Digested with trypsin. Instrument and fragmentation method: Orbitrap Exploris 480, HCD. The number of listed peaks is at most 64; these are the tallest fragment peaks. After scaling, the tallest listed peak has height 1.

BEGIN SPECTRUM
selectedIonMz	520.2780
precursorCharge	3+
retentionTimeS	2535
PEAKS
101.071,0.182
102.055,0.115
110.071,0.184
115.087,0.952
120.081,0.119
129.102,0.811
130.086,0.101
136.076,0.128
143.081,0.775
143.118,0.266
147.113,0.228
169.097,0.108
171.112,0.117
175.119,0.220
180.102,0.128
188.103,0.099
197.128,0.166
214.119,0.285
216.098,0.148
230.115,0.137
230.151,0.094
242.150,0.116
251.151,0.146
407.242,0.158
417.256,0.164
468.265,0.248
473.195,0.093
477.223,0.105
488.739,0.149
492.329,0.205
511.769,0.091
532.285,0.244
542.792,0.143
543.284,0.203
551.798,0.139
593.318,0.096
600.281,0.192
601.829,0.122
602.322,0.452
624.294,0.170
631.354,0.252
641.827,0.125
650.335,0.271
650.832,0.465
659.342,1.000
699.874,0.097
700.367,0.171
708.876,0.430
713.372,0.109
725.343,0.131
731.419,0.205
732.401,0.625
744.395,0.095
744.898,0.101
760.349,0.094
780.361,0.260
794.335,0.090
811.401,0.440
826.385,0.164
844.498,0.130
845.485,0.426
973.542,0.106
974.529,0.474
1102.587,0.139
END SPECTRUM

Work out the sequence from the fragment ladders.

The neutral mass calculated from the precursor m/z 520.2780 and charge 3+ is 1557.812 Da.

The y ions, taken from the C-terminus, build up from water plus a proton (19.018):
y1 175.119: +156.101 = R
y3 417.256: +242.137 = a gap consistent with E + L/I, or K + N
y4 532.285: +115.029 = tentatively D
y5 631.354: +99.069 = V
y6 732.401: +101.047 = T
y7 845.485: +113.084 = L/I
y8 974.529: +129.044 = E
y9 1102.587: +128.058 = Q
Last y ion to whole peptide (MH+): 456.23 = a gap (residues unknown)

b series, read from the N-terminus, starting from a proton (1.007):
b2 143.081: +142.074 = tentatively A + A
b3 242.150: +99.069 = V

Given the precursor mass, the b ion at 242.150 and the y ion at 1102.587 break bonds that are 215.09 apart: a gap consistent with N + T, or Q + S

From these steps alone: <gap 142.074>V<gap 215.09>QELTV<gap 115.029><gap 242.137>R. L is written for L/I.

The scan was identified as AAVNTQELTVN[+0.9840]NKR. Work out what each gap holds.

142.074 = AA (calculated 142.074)
215.09 = NT (calculated 215.091)
115.029 = N[+0.9840] (calculated 115.027)
242.137 = NK (calculated 242.138)
Its calculated mass is 1557.811 Da, and the precursor gives 1557.812.

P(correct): 98%
Fragment matches:
659.34  y11^2
115.09  a2
143.08  b2
732.40  y6
974.53  y8
650.83  y11-NH3^2
602.32  y10^2
708.88  y12^2
845.49  y7
214.12  int(VN)
650.34  y11-H2O^2
143.12  int(AV-CO)
631.35  y5
532.29  y4
175.12  y1
543.28  y9-NH3^2
101.07  immonium Q
700.37  y12-NH3^2
417.26  y3
216.10  int(NT)
542.79  y9-H2O^2
1102.59  y9
551.80  y9^2
230.12  int(TQ)
171.11  int(AV)
242.15  b3
102.06  immonium E
744.90  y13^2+i
188.10  int(NT-CO)
699.87  y12-H2O^2
593.32  y10-H2O^2
744.40  y13^2